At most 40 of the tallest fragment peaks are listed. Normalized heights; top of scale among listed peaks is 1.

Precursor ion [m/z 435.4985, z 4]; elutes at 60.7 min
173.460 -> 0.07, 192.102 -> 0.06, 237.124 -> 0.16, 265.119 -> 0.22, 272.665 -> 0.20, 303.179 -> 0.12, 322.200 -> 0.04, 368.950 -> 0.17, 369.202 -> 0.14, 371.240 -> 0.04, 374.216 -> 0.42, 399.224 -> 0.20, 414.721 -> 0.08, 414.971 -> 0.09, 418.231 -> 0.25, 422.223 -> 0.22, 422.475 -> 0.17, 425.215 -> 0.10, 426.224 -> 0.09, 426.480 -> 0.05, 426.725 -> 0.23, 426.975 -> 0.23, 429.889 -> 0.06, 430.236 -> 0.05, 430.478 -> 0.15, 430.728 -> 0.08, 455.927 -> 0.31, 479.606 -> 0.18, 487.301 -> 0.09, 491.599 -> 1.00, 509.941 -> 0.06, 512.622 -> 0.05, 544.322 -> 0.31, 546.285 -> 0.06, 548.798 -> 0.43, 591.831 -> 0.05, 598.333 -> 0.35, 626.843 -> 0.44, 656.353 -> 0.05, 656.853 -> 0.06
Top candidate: DRTRPTVAAGAVGLAQR (90%)
Chemical formula: C72H127N27O23 | Precursor mass error: +2.9 ppm | Bonds covered: 5 of 16 | Observed mass: 1737.965 Da | Peptide ends: one end was not made by the enzyme
Ion assignments: b13++ 626.843, b11++ 548.798, y3 374.216, b12++ 598.333, y5 544.322, b14+++ 455.927, b13+++ 418.231, b12+++ 399.224, y5++ 272.665, b15+++ 479.606, y2 303.179, y4 487.301, y6++ 322.200

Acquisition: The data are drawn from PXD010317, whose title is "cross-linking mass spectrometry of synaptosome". Sample origin: Mus musculus. Synaptosomes/microsomes isolated by sucrose-gradient centrifugation, cross-linked with 1 mM DSSO, reduced, alkylated, Lys-C/trypsin digested, SCX fractionated; C18 reversed-phase LC on Orbitrap with CID-MS2-MS3-ETD-MS2 acquisition. Experimental condition: run type: fraction series; strain: C57BL/6; material: cerebellum; extract: synaptosome fraction; treatment: DSSO cross-linking; fraction: SCX fraction 19. Digestion was done with trypsin. Instrument: LTQ Orbitrap Elite (fragmentation by CID).